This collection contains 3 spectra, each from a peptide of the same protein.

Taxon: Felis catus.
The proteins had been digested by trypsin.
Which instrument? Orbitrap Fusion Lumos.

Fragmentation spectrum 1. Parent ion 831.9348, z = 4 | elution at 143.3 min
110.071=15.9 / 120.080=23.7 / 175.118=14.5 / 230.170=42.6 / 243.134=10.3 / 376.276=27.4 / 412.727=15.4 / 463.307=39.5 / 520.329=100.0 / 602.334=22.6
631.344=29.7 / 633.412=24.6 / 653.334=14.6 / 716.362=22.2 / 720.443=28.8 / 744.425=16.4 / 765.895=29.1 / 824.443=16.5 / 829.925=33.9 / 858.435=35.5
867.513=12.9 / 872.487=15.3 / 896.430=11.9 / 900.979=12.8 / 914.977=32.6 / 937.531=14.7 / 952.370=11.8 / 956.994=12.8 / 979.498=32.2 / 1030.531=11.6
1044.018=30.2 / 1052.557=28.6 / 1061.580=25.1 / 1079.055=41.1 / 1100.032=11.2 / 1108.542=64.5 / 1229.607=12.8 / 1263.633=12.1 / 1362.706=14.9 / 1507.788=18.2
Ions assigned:
y3	520.329
b17++	1108.542
cleaved tag	230.170
y2	463.307
b13++	858.435
b12++	829.925
b14++	914.977
b15++	979.498
b16++	1044.018
b11++	765.895
y5	720.443
b7	1052.557
y1	376.276
y4	633.412
imm F	120.080
b10++	716.362
b5	824.443
imm H	110.071
b5++	412.727
y22-H2O++	1362.706
b6	937.531
b15+++	653.334
y6	867.513
b19++	1229.607
b17-NH3++	1100.032
internal-EL	243.134
Proposed sequence: (+229.16)-SHELQLN(+0.98)NHQVQGLEEELEFSLGSK(+229.16) 0.85; else (+229.16)-SHELQLNN(+0.98)HQVQGLEEELEFSLGSK(+229.16) 0.10
The fragments leave the site open.

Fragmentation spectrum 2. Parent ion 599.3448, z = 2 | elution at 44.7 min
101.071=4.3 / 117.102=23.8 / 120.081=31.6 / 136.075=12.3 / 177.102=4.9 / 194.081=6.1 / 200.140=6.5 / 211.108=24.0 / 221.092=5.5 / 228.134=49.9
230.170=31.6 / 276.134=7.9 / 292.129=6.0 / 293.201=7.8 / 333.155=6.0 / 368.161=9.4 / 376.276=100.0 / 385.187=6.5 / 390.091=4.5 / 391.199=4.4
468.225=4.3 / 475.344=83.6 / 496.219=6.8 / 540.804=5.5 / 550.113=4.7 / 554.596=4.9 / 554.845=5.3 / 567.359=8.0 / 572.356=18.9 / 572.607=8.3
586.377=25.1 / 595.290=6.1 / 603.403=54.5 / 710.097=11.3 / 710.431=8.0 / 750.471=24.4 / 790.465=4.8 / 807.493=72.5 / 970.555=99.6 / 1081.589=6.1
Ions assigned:
y1	376.276
y6	970.555
y2	475.344
y5	807.493
y3	603.403
b2	228.134
cleaved tag	230.170
imm F	120.081
y3-NH3	586.377
y4	750.471
b2-NH3	211.108
imm Y	136.075
internal-YGF	368.161
internal-FQ	276.134
internal-QYGF	496.219
a2	200.140
b5	595.290
y7-NH3	1081.589
internal-GFQ	333.155
internal-QY	292.129
internal-YG	221.092
y5-NH3	790.465
b3	391.199
imm Q	101.071
Proposed sequence: VQYGFQVK(+229.16) 0.99

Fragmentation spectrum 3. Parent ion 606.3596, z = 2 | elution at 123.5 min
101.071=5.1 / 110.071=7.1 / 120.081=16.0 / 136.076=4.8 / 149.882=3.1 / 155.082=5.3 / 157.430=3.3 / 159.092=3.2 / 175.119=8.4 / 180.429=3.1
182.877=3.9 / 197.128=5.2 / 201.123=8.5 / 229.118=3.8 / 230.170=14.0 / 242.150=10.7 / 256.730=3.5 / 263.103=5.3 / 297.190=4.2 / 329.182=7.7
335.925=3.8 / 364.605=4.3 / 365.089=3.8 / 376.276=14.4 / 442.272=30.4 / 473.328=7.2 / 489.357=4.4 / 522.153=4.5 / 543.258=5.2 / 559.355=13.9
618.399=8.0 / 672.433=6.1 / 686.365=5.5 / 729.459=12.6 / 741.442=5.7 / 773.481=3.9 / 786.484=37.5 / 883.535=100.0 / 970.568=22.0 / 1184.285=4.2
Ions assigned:
y9	883.535
y8	786.484
y9++	442.272
y10	970.568
y5	559.355
y7	729.459
b3	242.150
internal-LS	201.123
y1	175.119
b4	329.182
internal-PG	155.082
a2	101.071
Proposed sequence: GALSPGGLASLLR 0.99

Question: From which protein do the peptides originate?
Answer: C4a anaphylatoxin (A0ABI7YU38).